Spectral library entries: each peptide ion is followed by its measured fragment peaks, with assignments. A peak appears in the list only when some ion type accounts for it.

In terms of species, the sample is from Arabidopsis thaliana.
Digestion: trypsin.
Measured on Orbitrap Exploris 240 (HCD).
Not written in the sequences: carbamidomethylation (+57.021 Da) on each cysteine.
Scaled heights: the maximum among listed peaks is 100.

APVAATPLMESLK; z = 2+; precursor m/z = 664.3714
1159.653 ... 24 y11
1060.573 ... 51 y10
989.539 ... 33 y9
918.497 ... 32 y8
817.456 ... 58 y7
339.205 ... 27 b4
268.167 ... 55 b3
169.098 ... 100 b2
147.113 ... 48 y1
141.103 ... 65 a2
130.086 ... 30 y1-NH3
129.103 ... 74 y1-H2O
Confidence: 99%